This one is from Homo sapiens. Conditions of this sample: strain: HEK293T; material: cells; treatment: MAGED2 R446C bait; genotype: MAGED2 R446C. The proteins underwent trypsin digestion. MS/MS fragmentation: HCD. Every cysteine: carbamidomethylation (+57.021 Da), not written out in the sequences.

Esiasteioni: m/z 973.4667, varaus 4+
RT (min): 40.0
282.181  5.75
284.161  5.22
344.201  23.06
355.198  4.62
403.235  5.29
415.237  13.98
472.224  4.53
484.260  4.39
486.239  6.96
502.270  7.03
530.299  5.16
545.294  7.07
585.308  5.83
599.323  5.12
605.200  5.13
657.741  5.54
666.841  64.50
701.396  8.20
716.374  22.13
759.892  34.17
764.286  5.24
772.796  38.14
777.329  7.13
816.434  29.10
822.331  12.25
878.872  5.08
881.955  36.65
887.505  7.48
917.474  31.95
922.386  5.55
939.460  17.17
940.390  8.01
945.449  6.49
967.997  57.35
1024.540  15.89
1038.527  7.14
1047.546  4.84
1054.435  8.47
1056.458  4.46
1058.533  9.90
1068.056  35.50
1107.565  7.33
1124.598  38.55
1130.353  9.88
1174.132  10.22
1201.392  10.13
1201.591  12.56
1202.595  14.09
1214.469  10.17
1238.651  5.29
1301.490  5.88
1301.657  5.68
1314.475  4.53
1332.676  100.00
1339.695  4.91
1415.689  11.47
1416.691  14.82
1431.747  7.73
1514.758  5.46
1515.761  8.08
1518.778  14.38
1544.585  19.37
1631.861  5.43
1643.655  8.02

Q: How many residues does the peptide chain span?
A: A total of 34 residues.

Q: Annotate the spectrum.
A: internal-SVP = 284.16 | b3 = 344.20 | b4 = 415.24 | b5-H2O = 484.26 | b5 = 502.27 | y5 = 545.29 | y11++ = 666.84 | y6 = 701.40 | y12++ = 716.37 | y13++ = 759.89 | b7 = 777.33 | y14++ = 816.43 | y15++ = 881.96 | y16++ = 917.47 | b8-H2O = 922.39 | b8 = 940.39 | y17++ = 968.00 | y18++ = 1024.54 | b9 = 1054.44 | y19++ = 1068.06 | y9 = 1107.57 | y20++ = 1124.60 | y21++ = 1174.13 | b10 = 1214.47 | y22++ = 1238.65 | b11 = 1301.49 | y11 = 1332.68 | y12 = 1431.75 | y13 = 1518.78 | b13 = 1544.59 | y14 = 1631.86 | b14 = 1643.66

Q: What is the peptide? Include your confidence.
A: MVIASCDYNCSNEVLSITAMLSVPQCFVRPTEAK
Conf.: 99%
Alternative assignments: -

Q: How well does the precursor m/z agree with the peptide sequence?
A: That is an error of +5.0 ppm, since the calculated m/z is 973.4618.